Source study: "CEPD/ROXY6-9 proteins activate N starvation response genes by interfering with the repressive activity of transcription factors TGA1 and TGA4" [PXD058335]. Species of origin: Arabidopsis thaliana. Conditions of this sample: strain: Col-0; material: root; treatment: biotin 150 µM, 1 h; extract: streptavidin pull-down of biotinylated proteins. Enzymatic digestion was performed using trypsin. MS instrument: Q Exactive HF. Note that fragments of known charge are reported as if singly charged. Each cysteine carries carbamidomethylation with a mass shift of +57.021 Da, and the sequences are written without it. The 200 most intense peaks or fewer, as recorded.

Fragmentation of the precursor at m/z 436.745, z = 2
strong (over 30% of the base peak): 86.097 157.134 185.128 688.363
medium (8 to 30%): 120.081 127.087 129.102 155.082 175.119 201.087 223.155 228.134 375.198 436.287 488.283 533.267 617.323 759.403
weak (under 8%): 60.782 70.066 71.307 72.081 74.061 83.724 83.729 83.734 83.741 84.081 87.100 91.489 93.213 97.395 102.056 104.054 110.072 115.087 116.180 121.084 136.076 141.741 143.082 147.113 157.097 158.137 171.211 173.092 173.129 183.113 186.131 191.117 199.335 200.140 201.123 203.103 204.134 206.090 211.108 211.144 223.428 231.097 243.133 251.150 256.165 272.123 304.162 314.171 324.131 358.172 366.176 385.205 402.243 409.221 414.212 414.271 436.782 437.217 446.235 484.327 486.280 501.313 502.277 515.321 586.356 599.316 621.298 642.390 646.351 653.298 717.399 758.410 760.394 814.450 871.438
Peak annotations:
86.097: immonium L/I
87.100: immonium L/I iso1
102.056: immonium E
115.087: internal AA-28
143.082: internal AA
157.134: a2
158.137: a2 iso1
173.092: internal AE-28
175.119: y1
185.128: b2
186.131: b2 iso1
201.087: internal AE
243.133: internal EL
256.165: b3
272.123: internal AAE
304.162: y2
314.171: internal AEL
358.172: y3-17
375.198: y3
385.205: b4
488.283: y4
599.316: y5-18
617.323: y5
688.363: y6
759.403: y7
Best hit: LAAELAER (high)
PTMs: none | Formula: C37H65N11O13 | Bond coverage: 7 of 7 | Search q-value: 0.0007 | Neutral mass: 871.475 Da